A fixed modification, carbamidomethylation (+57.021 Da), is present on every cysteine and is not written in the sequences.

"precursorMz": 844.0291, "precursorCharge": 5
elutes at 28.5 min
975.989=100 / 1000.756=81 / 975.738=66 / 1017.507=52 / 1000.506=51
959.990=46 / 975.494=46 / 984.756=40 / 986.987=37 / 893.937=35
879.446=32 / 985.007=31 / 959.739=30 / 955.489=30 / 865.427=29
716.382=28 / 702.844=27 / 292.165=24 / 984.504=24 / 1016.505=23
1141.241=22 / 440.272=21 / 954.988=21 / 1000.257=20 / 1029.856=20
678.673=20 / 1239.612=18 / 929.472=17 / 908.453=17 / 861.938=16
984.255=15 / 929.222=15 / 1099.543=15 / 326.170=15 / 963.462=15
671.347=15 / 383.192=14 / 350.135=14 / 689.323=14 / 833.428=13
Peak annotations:
- y3, 440.272
- y5, 716.382
- y6, 879.446
- y7, 1016.505
- y10++, 702.844
- y13++, 865.427
- y14++, 893.937
- y16++, 986.987
- y28+++, 1141.241
- b17++, 1017.507
- b17+++, 678.673
- y8-CH4SO, 1099.543
- y13-CH4SO++, 833.428
- y14-CH4SO++, 861.938
- y16-CH4SO++, 954.988
- b9-H2O, 975.494
- internal-PLD, 326.170
- internal-GEY, 350.135
- internal-GPLD, 383.192
- y16-CH4SO++ M+1, 955.489
ID: AFVGEYKPTHYLLDRENPISVGPLDLQM[Oxidation]HYFEHKR
Posterior probability: 90%
Chemical formula: C193H287N51O54S
Monoisotopic mass: 4215.1000 Da
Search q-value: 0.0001
Neutral mass: 4215.109 Da
Stretches of unproven order: A1-K7, P8-N17, P18-I19, S20-V21, P23-D25, L26-M28, F31-E32, H33-R35

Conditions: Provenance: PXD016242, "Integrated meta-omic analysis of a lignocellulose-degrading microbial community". Sample conditions: organism: SEM1b microbial consortium (Ruminiclostridium thermocellum, Coprothermobacter proteolyticus, Methanothermobacter thermautotrophicus and others); material: cells from culture; medium: spruce cellulose medium; time: 13 h. Cleaved with trypsin. Tandem mass spectra were obtained on Q Exactive by means of HCD fragmentation.